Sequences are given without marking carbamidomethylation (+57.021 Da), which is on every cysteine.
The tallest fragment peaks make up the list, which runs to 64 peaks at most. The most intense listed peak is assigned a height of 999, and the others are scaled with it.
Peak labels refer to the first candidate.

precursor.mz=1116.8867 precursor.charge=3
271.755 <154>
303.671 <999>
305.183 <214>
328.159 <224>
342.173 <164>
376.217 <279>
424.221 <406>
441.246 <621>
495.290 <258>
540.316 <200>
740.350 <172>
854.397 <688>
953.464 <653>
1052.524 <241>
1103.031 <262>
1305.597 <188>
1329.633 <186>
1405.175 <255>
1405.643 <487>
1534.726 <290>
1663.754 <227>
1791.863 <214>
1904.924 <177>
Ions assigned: 305.183: y3+; 328.159: NNV internal; 342.173: y7++; 376.217: y4+; 424.221: b4-NH3+; 441.246: b4+; 540.316: b5+; 740.350: y8+; 854.397: y9+; 953.464: y10+; 1052.524: y11+; 1329.633: y13+; 1405.175: y27++
Proposed peptide: VLNNVSISSDDMGIIKEGFYNVVNGGSYATGK (prob. 0.90)
Modifications: none
Error: +1.2 ppm
Bond coverage: 10 of 31
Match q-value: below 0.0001
Precursor neutral mass: 3347.638 Da

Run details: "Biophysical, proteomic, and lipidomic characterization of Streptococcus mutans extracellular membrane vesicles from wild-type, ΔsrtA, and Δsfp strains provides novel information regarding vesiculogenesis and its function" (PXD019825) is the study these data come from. In terms of species, the sample is from Streptococcus mutans serotype C. Experimental condition: material: cytoplasmic membrane; medium: Terleckyj defined medium; genotype: wild type. For digestion, trypsin was used. Source instrument: Q Exactive HF.